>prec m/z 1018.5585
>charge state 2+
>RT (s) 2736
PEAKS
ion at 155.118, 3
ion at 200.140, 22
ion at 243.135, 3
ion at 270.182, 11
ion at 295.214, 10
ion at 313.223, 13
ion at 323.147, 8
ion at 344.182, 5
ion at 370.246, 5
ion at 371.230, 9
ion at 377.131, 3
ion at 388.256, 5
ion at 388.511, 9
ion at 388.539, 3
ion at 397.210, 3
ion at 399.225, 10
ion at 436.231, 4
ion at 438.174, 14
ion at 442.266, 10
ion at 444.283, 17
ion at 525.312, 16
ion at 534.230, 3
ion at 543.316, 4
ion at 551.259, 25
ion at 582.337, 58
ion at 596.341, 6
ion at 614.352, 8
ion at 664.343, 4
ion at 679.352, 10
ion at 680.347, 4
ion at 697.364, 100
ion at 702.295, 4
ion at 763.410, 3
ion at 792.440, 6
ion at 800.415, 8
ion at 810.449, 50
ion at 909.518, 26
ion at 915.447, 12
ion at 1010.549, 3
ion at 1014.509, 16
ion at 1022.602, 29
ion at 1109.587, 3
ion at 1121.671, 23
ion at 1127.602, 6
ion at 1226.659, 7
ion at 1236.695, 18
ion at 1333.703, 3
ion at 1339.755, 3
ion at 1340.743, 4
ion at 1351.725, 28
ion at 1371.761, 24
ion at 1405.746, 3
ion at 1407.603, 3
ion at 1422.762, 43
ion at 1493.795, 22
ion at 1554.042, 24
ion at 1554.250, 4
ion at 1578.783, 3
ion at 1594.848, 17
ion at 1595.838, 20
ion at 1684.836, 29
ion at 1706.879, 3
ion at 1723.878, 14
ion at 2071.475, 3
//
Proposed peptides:
  AKIETAADDVLVIN(+0.98)GHQIK [firm, 98%]
PTMs: deamidation on N14
Monoisotopic mass: 2035.0950 Da
Share of listed intensity explained: 73%
Cleavages seen: 15 of 18
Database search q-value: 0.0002
Identified fragments: 388.256 = y3, 525.312 = y4, 582.337 = y5, 697.364 = y6, 810.449 = y7, 909.518 = y8, 1022.602 = y9, 1121.671 = y10, 1236.695 = y11, 1351.725 = y12, 1422.762 = y13, 1493.795 = y14, 1594.848 = y15, 1723.878 = y16, 200.140 = b2, 313.223 = b3, 442.266 = b4, 543.316 = b5, 614.352 = b6, 800.415 = b8, 915.447 = b9, 1014.509 = b10, 1127.602 = b11, 1226.659 = b12, 1339.755 = b13, 370.246 = y3-H2O, 371.230 = y3-NH3, 1333.703 = y12-H2O, 1405.746 = y13-NH3, 295.214 = b3-H2O, 596.341 = b6-H2O, 1109.587 = b11-H2O, 243.135 = internal IE, 323.147 = internal GHQ, 344.182 = internal IET, 436.231 = internal GHQI, 438.174 = internal N(+0.98)GHQ

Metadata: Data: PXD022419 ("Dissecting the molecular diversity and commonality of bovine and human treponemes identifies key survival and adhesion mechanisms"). enzyme=trypsin. Acquisition was done on Q Exactive.